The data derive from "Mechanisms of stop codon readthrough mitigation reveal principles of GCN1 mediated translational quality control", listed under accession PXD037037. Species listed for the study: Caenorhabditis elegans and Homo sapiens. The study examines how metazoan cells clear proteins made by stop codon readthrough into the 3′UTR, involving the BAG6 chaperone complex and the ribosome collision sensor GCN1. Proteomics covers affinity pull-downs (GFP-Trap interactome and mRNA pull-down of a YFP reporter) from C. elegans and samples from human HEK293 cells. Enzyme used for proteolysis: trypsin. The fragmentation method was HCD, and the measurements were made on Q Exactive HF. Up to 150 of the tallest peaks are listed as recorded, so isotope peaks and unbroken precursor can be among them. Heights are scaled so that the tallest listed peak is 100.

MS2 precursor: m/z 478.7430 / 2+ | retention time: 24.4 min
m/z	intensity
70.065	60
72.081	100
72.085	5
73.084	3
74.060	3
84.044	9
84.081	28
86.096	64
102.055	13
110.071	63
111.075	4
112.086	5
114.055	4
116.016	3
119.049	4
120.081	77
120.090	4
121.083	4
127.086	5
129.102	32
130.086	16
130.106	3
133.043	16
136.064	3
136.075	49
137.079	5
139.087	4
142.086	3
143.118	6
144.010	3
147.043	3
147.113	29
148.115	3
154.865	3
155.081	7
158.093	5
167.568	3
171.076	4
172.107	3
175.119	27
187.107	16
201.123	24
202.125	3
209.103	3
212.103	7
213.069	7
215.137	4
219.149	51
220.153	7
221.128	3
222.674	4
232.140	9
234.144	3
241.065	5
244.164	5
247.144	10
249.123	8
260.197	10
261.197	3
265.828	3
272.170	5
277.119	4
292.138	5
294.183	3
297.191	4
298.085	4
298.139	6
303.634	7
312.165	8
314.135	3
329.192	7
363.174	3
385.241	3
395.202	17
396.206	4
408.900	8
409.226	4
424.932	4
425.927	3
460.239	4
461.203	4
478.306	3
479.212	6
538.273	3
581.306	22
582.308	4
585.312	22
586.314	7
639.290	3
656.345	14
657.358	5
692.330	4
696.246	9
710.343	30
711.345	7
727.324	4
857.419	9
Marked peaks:
imm. V 72.081
imm. V M+1 73.084
imm. E-H2O 84.044
imm. E 102.055
imm. R-NH3 112.086
imm. F 120.081
imm. F M+1 121.083
imm. Y 136.075
imm. Y M+1 137.079
y1-NH3 158.093
y1 175.119
a2 219.149
a2 M+1 220.153
y2 232.140
b2 247.144
b5++ 363.174
y3 395.202
y3 M+1 396.206
internal EK[Carboxymethyl]Y-H2O 461.203
internal EK[Carboxymethyl]Y 479.212
y4 581.306
y4 M+1 582.308
y5-H2O 692.330
y5 710.343
y5 M+1 711.345
y6 857.419
Putative peptide: VFEK[Carboxymethyl]YGR
Probability correct: 75%